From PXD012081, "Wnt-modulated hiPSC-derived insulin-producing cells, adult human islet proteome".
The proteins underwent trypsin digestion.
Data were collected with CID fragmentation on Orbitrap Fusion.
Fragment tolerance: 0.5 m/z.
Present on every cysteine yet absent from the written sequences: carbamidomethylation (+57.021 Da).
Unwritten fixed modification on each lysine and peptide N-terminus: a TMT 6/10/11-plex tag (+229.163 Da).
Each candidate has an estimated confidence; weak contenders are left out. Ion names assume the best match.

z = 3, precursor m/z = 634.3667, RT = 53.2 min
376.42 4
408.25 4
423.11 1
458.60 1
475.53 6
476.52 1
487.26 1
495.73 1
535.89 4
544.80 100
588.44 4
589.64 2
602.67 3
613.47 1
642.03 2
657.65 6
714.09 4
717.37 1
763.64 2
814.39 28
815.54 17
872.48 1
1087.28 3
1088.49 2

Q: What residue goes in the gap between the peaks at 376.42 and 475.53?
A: The spacing of 99.11 matches valine (V), whose residue mass is 99.07.

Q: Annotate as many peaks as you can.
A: 376.42 [y1 +K], 475.53 [y2 +V], 588.44 [y3 +I], 814.39 [y5 +PE], 657.65 [b11^2], 714.09 [b12^2 +I], 763.64 [b13^2 +V], 476.52 [y2 isotope], 589.64 [y3 isotope], 815.54 [y5 isotope]

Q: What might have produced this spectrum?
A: RGSLSNAGDPEIVK (confidence 99%)

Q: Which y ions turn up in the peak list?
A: y1, y2, y3 and y5.

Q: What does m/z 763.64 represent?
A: The peak at m/z 763.64 is the ion b13^2, which here means the first 13 residues (RGSLSNAGDPEIV), charge 2+.

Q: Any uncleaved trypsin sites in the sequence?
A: 1 (after R1).